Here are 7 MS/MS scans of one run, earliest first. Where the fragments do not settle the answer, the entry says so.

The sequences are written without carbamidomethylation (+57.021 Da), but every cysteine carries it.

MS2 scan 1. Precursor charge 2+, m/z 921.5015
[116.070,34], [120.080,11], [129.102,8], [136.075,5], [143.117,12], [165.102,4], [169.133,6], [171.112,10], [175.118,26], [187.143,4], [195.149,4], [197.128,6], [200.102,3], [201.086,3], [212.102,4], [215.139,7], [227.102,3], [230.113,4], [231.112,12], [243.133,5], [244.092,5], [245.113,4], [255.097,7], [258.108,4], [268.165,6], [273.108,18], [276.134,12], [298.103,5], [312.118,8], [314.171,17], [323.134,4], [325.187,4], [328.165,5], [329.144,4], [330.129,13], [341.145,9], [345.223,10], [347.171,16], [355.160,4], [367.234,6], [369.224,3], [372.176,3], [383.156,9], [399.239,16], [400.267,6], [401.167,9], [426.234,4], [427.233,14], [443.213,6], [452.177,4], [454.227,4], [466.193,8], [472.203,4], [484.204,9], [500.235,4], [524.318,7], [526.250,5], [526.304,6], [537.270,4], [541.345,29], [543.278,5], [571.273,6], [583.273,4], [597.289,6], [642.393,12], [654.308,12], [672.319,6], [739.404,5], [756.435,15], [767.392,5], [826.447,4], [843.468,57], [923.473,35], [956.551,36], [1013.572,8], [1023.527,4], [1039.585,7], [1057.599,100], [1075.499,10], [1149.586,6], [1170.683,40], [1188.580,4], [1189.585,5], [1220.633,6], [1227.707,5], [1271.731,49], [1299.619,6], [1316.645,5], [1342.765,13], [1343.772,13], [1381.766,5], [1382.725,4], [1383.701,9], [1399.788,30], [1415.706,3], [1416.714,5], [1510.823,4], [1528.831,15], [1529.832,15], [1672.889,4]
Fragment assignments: 175.118: y1 +R, 345.223: y3 +AV, 541.345: y5 +PV, 642.393: y6 +T, 756.435: y7 +N, 843.468: y8 +S, 956.551: y9 +L, 1057.599: y10 +T, 1170.683: y11 +I, 1271.731: y12 +T, 1342.765: y13 +A, 1399.788: y14 +G, 1528.831: y15 +E, 171.112: b2 +AV, 314.171: b3 +E[Methyl], 443.213: b4 +E, 500.235: b5 +G, 571.273: b6 +A, 672.319: b7 +T, 524.318: y5-NH3, 739.404: y7-NH3, 826.447: y8-NH3, 1039.585: y10-H2O, 1381.766: y14-H2O, 1510.823: y15-H2O, 654.308: b7-H2O, 767.392: b8-H2O, 143.117: a2, 543.278: a6, 169.133: internal PV-CO, 187.143: internal TI-CO, 197.128: internal PV, 212.102: internal GAT-H2O, 215.139: internal TI, 230.113: internal GAT, 243.133: internal VE[Methyl], 245.113: internal E[Methyl]E-CO, 255.097: internal E[Methyl]E-H2O, 258.108: internal EGA, 268.165: internal PVA, 273.108: internal E[Methyl]E, 312.118: internal E[Methyl]EG-H2O, 330.129: internal E[Methyl]EG, 367.234: internal PVAV, 372.176: internal VE[Methyl]E, 401.167: internal E[Methyl]EGA, 1343.772: y13 iso1, 1529.832: y15 iso1
Peptide candidates: {"AVE[Methyl]EGATITLSNTPVAVR": 0.90}
Calculated mass: 1840.9894 Da; Mass error: -0.5 ppm; Precursor neutral mass: 1840.988 Da

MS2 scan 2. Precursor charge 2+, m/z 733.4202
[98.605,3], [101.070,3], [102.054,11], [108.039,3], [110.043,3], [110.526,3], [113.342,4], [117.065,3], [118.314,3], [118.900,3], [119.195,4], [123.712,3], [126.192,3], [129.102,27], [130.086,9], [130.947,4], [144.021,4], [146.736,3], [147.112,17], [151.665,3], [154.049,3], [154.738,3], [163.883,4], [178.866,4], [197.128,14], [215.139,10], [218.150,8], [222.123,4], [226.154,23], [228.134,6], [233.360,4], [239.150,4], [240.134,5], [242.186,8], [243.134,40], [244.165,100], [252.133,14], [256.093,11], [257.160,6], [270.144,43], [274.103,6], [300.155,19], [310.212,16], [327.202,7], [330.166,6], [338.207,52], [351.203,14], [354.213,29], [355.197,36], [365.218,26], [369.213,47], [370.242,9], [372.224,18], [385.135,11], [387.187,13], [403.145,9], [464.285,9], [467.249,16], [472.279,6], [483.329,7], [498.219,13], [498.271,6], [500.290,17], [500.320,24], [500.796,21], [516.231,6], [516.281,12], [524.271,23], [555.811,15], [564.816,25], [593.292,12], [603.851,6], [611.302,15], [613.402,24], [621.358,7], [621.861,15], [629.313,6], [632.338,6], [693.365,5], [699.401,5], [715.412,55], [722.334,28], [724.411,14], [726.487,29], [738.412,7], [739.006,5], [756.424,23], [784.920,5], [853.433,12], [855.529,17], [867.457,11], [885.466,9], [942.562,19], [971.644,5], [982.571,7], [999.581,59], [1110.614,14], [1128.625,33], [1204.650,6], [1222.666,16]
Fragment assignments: 147.112: y1 +K, 244.165: y2 +P, 372.224: y3 +Q, 500.320: y4 +K, 613.402: y5 +I, 726.487: y6 +L, 855.529: y7 +E, 942.562: y8 +S, 999.581: y9 +G, 500.290: y9++, 1128.625: y10 +E, 564.816: y10++, 621.358: y11++ +L, 338.207: b3 +[Glu->pyro-Glu]-ELL, 467.249: b4 +E, 524.271: b5 +G, 611.302: b6 +S, 853.433: b8 +EL, 1222.666: b11 +IKQ, 129.102: y1-H2O, 130.086: y1-NH3, 226.154: y2-H2O, 354.213: y3-H2O, 355.197: y3-NH3, 1110.614: y10-H2O, 555.811: y10-H2O++, 593.292: b6-H2O, 722.334: b7-H2O, 1204.650: b11-H2O, 197.128: a2, 310.212: a3, 724.411: prec-H2O++, 215.139: internal LE-CO, 242.186: internal IK, 243.134: internal LE, 256.093: internal EGS-H2O, 257.160: internal KQ, 274.103: internal EGS, 300.155: internal LEG, 330.166: internal SEL, 370.242: internal IKQ, 387.187: internal LEGS, 403.145: internal EGSE, 483.329: internal LIKQ, 101.070: Q immonium, 102.054: E immonium, 500.796: y9++ iso1
Peptide candidates: {"[Glu->pyro-Glu]-ELLEGSELIKQPK": 0.40}
Precursor neutral mass: 1464.826 Da

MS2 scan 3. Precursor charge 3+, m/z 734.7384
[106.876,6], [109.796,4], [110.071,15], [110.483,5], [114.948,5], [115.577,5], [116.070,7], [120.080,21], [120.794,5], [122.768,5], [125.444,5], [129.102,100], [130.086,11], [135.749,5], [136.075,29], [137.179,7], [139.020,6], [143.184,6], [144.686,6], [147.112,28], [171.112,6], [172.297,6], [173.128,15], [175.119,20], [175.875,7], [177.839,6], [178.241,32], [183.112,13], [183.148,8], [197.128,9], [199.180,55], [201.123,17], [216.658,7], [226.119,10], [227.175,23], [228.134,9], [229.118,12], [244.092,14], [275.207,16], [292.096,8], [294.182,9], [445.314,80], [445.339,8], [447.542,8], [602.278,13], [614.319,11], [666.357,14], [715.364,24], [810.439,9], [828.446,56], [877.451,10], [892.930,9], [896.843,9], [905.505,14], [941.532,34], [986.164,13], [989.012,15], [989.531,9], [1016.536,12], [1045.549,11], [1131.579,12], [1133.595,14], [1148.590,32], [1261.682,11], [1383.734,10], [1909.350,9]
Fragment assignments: 147.112: y1 +K, 275.207: y2 +K, 445.314: y4 +GL, 905.505: y7 +EIW[Dioxidation], 1148.590: y9 +NE, 1261.682: y10 +L, 227.175: b2 +LL, 828.446: b8, 941.532: b9 +I, 129.102: y1-H2O, 130.086: y1-NH3, 1016.536: y8-H2O, 1131.579: y9-NH3, 810.439: b8-H2O, 199.180: a2
Peptide candidates: {"LLTDKGAEILNEEIW[Dioxidation]GLKK": 0.40}
Precursor neutral mass: 2201.193 Da

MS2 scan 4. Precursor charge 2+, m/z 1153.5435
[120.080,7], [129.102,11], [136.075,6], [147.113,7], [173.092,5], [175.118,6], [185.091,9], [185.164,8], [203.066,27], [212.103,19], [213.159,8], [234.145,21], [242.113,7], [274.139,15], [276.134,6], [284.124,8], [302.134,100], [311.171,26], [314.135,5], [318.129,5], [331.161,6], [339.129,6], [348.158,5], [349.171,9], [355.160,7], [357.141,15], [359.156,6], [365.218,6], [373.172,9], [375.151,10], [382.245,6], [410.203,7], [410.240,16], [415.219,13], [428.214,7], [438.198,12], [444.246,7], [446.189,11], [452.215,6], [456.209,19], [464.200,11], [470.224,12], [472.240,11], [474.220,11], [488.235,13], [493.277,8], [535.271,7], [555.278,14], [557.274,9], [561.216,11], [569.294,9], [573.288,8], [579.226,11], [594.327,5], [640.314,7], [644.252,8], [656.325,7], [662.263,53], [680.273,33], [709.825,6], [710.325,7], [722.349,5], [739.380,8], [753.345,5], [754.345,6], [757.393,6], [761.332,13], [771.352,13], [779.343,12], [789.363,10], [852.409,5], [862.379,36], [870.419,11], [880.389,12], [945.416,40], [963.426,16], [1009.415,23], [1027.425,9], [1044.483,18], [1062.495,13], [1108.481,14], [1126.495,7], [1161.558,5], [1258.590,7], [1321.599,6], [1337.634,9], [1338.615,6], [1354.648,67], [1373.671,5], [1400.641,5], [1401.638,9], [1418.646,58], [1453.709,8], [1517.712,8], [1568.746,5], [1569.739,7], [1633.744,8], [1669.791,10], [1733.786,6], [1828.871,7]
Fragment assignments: none
Peptide candidates: none found
Precursor neutral mass: 2305.072 Da

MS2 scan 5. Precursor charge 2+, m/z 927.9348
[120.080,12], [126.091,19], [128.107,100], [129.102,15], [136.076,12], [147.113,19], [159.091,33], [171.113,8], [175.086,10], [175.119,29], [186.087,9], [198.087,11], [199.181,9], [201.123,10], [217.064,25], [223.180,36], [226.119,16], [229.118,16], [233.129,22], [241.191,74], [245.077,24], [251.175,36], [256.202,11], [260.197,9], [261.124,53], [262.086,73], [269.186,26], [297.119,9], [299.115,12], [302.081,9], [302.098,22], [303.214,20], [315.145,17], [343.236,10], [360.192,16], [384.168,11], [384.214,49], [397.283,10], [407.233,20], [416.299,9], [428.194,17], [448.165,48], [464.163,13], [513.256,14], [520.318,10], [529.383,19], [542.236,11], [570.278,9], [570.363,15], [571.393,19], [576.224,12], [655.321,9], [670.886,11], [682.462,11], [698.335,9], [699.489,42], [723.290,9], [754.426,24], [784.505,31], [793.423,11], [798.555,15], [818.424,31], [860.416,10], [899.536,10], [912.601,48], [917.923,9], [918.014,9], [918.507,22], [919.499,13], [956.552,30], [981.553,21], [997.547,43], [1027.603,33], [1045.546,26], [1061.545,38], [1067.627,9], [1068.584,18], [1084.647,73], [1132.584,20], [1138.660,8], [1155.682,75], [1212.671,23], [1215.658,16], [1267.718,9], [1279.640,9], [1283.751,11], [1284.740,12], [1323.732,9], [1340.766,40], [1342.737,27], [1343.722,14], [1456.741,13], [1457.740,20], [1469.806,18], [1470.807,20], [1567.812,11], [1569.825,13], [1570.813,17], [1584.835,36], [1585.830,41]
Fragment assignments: 147.113: y1 +K, 260.197: y2 +L, 1061.545: y8, 1132.584: y9 +A, 1279.640: y10 +F, 262.086: b2 +M[Oxidation]N, 448.165: b3 +W, 576.224: b4 +Q, 723.290: b5 +F, 129.102: y1-H2O, 198.087: b2-CH4SO, 384.168: b3-CH4SO, 120.080: F immonium, 159.091: W immonium
Peptide candidates: {"M[Oxidation]NWQFAPQWNLM[Dioxidation]LK": 0.30, "M[Oxidation]NWQFAPQW[Dioxidation]NLMLK": 0.10}
Same sequence; the site is what is uncertain.
Precursor neutral mass: 1853.855 Da

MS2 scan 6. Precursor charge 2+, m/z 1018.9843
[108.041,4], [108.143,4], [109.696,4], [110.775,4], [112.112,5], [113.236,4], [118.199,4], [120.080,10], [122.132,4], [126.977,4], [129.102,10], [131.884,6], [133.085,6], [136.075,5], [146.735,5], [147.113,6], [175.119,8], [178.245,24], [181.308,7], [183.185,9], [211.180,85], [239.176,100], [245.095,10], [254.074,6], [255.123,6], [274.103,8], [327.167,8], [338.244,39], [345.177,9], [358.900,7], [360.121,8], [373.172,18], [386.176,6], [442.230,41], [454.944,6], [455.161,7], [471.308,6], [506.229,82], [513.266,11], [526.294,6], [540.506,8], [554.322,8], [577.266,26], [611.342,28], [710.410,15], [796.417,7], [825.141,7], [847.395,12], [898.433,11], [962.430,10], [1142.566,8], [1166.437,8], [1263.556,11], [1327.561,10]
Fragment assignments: 147.113: y1 +K, 506.229: y4 +PM[Oxidation]D, 577.266: y5 +A, 847.395: y8 +GNV, 962.430: y9 +D, 1327.561: y12 +FSM, 239.176: b2 +[Delta:H(2)C(2)]-IV, 338.244: b3 +V, 554.322: b5 +TD, 611.342: b6 +G, 710.410: b7 +V, 129.102: y1-H2O, 345.177: y3-CH4SO, 442.230: y4-CH4SO, 513.266: y5-CH4SO, 898.433: y9-CH4SO, 112.112: a1, 211.180: a2, 245.095: internal PM[Oxidation], 274.103: internal TDG, 360.121: internal PM[Oxidation]D, 373.172: internal VTDG, 120.080: F immonium
Peptide candidates: {"[Delta:H(2)C(2)]-IVVTDGVFSMDGNVAPM[Oxidation]DK": 0.85}
Calculated mass: 2035.9595 Da; Mass error: -2.7 ppm; Source protein: 2-amino-3-ketobutyrate coenzyme A ligase (kbl, A0A2G9II59); Precursor neutral mass: 2035.954 Da

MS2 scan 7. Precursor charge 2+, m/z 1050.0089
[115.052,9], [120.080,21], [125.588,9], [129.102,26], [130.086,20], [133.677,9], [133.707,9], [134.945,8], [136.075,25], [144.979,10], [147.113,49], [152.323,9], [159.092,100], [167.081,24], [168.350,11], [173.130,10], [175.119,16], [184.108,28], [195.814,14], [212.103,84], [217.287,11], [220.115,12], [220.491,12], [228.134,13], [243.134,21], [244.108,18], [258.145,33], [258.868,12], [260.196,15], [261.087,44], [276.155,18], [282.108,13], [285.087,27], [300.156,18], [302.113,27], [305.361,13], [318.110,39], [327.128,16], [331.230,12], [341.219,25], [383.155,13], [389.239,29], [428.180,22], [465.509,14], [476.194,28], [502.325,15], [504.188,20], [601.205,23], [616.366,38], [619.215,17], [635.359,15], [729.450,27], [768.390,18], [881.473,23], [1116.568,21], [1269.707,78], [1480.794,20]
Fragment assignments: 147.113: y1 +K, 276.155: y2 +E, 389.239: y3 +L, 502.325: y4 +L, 616.366: y5 +N, 729.450: y6 +L, 1269.707: y11, 635.359: y11++, 1480.794: y13 +PN, 261.087: b2 +YN[Ammonia-loss], 318.110: b3 +G, 504.188: b4 +W, 619.215: b5 +D, 129.102: y1-H2O, 130.086: y1-NH3, 258.145: y2-H2O, 601.205: b5-H2O, 476.194: a4, 184.108: internal PN-CO, 212.103: internal PN, 228.134: internal LN, 243.134: internal EI, 244.108: internal GW, 302.113: internal WD, 327.128: internal DPN, 341.219: internal ILN, 428.180: internal PNSE, 136.075: Y immonium, 159.092: W immonium
Peptide candidates: {"YN[Ammonia-loss]GWDPNPNSEILNLLEK": 0.75}
Precursor neutral mass: 2098.003 Da

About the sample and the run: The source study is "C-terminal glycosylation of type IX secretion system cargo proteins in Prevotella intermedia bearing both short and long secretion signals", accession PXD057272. Species of origin: Prevotella intermedia ATCC 25611 = DSM 20706. Sample details: strain: ATCC 25611; medium: brain-heart infusion and tryptic soy broth with hemin, vitamin K and cysteine; time: 24 h growth. Enzyme used for proteolysis: trypsin. MS instrument: Orbitrap Fusion Lumos.